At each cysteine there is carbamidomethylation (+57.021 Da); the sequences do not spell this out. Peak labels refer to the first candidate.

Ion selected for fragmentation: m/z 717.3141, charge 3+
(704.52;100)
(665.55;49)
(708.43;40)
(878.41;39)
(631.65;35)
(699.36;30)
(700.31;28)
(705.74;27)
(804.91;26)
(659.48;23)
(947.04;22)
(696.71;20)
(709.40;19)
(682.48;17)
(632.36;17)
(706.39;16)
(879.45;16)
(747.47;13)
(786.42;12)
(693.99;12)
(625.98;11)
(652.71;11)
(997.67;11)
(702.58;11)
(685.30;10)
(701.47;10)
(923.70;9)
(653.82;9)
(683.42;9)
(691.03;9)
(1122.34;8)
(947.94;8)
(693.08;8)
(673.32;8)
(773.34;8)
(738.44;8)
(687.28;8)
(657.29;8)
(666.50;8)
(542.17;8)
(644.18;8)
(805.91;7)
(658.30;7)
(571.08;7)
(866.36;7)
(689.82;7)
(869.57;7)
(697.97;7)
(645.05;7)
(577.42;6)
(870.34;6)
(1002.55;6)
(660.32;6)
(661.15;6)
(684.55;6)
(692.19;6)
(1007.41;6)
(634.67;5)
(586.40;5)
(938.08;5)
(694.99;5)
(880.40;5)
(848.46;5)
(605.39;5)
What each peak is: y5 = 605.39, y8 +CQN = 1007.41, y9 +D = 1122.34, y10 2+ +K = 625.98, y12 2+ +EN = 747.47, y13 2+ +D = 804.91, y14 2+ +F = 878.41, y15 2+ +H = 947.04, y15 3+ = 631.65, y16 2+ +T = 997.67, y16 3+ = 665.55, b5 = 542.17, b6 +D = 657.29, b7 +E = 786.42, b11 2+ = 652.71, b13 2+ +QN = 773.34, b14 2+ +W = 866.36, b15 2+ +N = 923.70, b17 2+ +TG = 1002.55
Call: GVTHFDENKDCQNWNTGK
Confidence: almost certain, 99%
PTMs: only the fixed ones
Formula: C90H132N28O32S
Theoretical neutral mass: 2148.9283 Da
Mass error: -3.6 ppm
Explained intensity: 33%
Cleavages seen: 14 of 17
Protein: Integrin alpha first immunoglubulin-like domain-containing protein (A0A8W8MEH1)
Measured neutral mass: 2148.920 Da
Order not fixed by the main ion series: G1-V2, Q12-N13, T16-G17

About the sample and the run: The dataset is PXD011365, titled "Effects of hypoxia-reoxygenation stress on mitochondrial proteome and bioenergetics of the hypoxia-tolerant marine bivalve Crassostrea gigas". Biological source: Magallana gigas. Recorded for this sample: material: gill mitochondria; extract: phosphoprotein-enriched mitochondrial proteins. Digestion: trypsin. Fragment masses are of low resolution, good to about 0.5 m/z.